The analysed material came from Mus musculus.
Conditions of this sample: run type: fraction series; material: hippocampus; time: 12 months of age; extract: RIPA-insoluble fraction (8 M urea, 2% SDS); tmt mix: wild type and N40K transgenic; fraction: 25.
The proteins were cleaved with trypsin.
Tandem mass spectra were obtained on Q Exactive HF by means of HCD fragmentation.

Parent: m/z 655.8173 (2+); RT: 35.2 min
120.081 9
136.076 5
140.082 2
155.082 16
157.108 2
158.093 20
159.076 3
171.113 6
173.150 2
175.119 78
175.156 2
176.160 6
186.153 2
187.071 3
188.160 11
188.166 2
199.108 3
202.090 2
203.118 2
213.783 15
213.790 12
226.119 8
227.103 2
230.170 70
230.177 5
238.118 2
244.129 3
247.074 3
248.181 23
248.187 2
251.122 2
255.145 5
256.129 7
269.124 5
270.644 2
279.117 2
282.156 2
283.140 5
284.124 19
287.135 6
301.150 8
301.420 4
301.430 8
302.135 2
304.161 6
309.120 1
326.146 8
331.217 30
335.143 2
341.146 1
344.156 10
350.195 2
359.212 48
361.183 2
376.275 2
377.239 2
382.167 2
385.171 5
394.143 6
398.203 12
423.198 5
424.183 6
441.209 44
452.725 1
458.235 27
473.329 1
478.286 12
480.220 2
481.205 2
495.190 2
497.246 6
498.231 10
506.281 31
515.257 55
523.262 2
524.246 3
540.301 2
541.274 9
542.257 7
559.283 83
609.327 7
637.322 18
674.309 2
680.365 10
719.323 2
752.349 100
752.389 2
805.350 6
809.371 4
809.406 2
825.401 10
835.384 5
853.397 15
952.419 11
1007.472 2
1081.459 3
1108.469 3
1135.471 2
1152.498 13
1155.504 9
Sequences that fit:
1. (tmt)-EFMDTPGER, 99%
Mods: a TMT 6/10/11-plex tag on the N-terminus; Molecular formula: C53[13C]4H88N13[15N]O19S; Precursor mass error: +1.9 ppm; Backbone bonds with an ion: 8 of 8; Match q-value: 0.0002; Neutral mass: 1309.620 Da
Peaks accounted for: 175.119: y(1) +R | 304.161: y(2) +E | 361.183: y(3) +G | 458.235: y(4) +P | 559.283: y(5) +T | 674.309: y(6) +D | 805.350: y(7) +M | 952.419: y(8) +F | 359.212: b(1) +(tmt)-E | 506.281: b(2) +F | 637.322: b(3) +M | 752.349: b(4) +D | 853.397: b(5) +T | 1007.472: b(7) +PG | 157.108: y(1)-18 | 158.093: y(1)-17 | 287.135: y(2)-17 | 344.156: y(3)-17 | 441.209: y(4)-17 | 541.274: y(5)-18 | 542.257: y(5)-17 | 835.384: b(5)-18 | 331.217: a(1) | 478.286: a(2) | 609.327: a(3) | 825.401: a(5) | 155.082: internal PG | 159.076: internal GE-28 | 171.113: internal TP-28 | 187.071: internal GE | 199.108: internal TP | 238.118: internal TPG-18 | 247.074: internal MD | 251.122: internal FM-28 | 256.129: internal TPG | 279.117: internal FM | 284.124: internal PGE | 385.171: internal TPGE | 394.143: internal FMD | 495.190: internal FMDT | 120.081: imm F | 230.170: whole tag